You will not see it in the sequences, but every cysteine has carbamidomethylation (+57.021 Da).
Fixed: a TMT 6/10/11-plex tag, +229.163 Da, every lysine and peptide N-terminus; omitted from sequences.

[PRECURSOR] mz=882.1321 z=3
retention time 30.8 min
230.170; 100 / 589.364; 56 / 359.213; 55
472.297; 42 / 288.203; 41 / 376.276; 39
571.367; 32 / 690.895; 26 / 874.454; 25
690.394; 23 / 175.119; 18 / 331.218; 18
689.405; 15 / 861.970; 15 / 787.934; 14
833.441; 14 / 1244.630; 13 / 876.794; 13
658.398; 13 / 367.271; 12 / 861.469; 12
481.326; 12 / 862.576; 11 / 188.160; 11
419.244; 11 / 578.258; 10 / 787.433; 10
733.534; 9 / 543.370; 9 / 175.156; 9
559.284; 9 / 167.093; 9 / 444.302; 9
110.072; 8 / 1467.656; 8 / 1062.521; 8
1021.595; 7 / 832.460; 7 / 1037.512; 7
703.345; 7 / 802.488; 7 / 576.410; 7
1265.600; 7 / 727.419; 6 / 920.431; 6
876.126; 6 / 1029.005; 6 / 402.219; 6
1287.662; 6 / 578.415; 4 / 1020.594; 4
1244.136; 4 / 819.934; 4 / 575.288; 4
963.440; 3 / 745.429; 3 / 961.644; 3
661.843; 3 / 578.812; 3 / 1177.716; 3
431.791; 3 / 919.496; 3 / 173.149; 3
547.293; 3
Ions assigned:
ion	m/z
y1	376.276
y2	733.534
y2++	367.271
y3	862.576
y3++	431.791
y4	961.644
y4++	481.326
y6	1177.716
y6++	589.364
y8++	690.394
y11++	819.934
y16++	1037.512
b1	359.213
b2	472.297
b3	571.367
b4	658.398
b5	745.429
b6	832.460
b7	919.496
b11	1265.600
b13	1467.656
y16-NH3++	1029.005
b5-H2O	727.419
a1	331.218
a2	444.302
a3	543.370
precursor-H2O+++	876.126
whole tag	230.170
y8++ isotope	690.895
Sequence: ELVSSSSSGSDSDSEVEKK
Conf.: very strong
Modified residues: only the fixed ones
Precursor mass error: +1.9 ppm
Intensity explained: 61%
From protein: Activated RNA polymerase II transcriptional coactivator p15 (Sub1, P11031)
Protein's organism: Mus musculus
Precursor neutral mass: 2643.374 Da

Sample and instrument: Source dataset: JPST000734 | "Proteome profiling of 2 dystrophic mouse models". Species: Mus musculus. Experimental condition: strain: C57BL/6 background; material: tibialis anterior muscle; health: mixed: healthy and Duchenne muscular dystrophy models; multiplexed genotypes: wild type, mdx, mdx52 (3 mice each); fraction: IEF fraction 28. The protease used was trypsin. Spectra were acquired by HCD fragmentation; the instrument was Q Exactive.